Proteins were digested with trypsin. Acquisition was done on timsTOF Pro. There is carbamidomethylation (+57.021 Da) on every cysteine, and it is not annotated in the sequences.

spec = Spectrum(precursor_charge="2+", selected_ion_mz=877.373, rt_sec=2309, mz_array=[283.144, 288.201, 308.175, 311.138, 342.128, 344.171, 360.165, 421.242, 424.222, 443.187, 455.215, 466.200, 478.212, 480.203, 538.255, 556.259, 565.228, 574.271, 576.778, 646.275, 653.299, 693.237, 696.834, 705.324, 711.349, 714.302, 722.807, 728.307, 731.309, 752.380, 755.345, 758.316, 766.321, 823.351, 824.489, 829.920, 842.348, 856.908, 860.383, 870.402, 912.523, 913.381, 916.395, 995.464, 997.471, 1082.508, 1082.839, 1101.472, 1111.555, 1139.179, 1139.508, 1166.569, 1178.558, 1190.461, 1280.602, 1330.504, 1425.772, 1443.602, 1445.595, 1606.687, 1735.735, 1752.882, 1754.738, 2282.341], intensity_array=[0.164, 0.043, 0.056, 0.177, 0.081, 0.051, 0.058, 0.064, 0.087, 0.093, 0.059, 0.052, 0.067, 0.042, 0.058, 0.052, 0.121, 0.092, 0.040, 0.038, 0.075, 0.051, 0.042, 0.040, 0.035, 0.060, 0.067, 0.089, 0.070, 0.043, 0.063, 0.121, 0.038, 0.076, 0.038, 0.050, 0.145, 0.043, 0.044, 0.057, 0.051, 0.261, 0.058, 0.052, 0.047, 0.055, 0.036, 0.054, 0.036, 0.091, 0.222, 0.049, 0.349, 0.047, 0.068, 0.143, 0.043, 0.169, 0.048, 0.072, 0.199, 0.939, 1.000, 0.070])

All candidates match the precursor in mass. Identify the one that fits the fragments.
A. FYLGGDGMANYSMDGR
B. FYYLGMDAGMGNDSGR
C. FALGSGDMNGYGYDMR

A, that is, FYLGGDGMANYSMDGR. Totals of matched b and y ions: 10 for A, 3 for B and 1 for C.

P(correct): 0.99
Marked peaks:
y4	478.212
y6	728.307
y7	842.348
y8	913.381
y13	1330.504
y14	1443.602
y15	1606.687
b2	311.138
b3	424.222
b6	653.299
b8-18	823.351
a2	283.144